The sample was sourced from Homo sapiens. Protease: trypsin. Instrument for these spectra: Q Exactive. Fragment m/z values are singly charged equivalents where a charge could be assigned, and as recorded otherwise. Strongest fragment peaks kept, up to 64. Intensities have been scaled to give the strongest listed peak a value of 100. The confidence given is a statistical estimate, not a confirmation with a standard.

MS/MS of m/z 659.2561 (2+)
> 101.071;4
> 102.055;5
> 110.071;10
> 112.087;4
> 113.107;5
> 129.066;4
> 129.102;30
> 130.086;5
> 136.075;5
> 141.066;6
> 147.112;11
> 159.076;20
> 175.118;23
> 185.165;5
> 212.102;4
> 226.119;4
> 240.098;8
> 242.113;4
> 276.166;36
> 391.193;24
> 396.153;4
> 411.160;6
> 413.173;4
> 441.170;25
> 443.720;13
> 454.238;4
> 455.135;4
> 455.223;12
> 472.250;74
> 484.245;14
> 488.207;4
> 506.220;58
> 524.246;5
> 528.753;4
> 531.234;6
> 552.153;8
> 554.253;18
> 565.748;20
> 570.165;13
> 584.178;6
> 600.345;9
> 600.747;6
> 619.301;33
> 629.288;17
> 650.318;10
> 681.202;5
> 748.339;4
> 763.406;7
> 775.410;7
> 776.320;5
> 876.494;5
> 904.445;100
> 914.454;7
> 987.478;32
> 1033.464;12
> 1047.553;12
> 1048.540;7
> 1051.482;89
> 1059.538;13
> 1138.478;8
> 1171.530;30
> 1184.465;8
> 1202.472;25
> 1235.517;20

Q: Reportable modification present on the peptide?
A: Yes, modified as follows: trioxidation on C2 and oxidation on M3.

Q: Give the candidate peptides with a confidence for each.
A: DC(+47.98)M(+15.99)RELDDTR (high, 90%)

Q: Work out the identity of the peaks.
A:
E immonium 102.06
R-NH3 immonium 112.09
y1 175.12
y2 276.17
y3 391.19
y7-H2O^2 443.72
internal C(+47.98)M(+15.99)R 455.14
y4-H2O 488.21
y4 506.22
b4-H2O 552.15
b4 570.17
internal C(+47.98)M(+15.99)RE 584.18
y5 619.30
b5-H2O 681.20
y6 748.34
y7 904.45
y8-CH4SO 987.48
y8-H2O 1033.46
y8 1051.48
y9-CH4SO 1138.48
y9-H2O 1184.47
y9 1202.47